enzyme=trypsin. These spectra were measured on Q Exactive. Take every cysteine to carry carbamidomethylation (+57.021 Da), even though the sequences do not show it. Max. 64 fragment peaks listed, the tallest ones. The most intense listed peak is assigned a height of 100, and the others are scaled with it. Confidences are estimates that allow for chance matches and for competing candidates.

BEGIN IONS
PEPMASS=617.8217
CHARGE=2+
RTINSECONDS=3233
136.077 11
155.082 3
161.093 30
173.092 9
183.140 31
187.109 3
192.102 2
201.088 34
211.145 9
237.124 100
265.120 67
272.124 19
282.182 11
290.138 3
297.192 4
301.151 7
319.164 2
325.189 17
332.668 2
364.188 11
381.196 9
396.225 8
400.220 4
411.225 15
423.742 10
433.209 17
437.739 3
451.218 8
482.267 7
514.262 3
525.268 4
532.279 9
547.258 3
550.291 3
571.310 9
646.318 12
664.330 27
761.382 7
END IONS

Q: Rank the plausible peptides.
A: TYVSVNPIAEAA, 99%

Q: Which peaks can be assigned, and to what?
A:
161.093	y2
290.138	y3
571.310	y6
265.120	b2
364.188	b3
451.218	b4
550.291	b5
664.330	b6
761.382	b7
272.124	y3-H2O
433.209	b4-H2O
532.279	b5-H2O
646.318	b6-H2O
237.124	a2
173.092	internal AE-CO
187.109	internal VS
201.088	internal AE
211.145	internal PI
282.182	internal PIA
301.151	internal SVN
325.189	internal NPI
396.225	internal NPIA
400.220	internal VSVN
411.225	internal PIAE
136.077	Imm-Y

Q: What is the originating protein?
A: Large ribosomal subunit protein bL27 (rpmA, Q8VW58), residues 77 to 88.

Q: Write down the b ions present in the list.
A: b2, b3, b4, b5, b6 and b7.

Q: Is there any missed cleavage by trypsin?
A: No missed cleavages.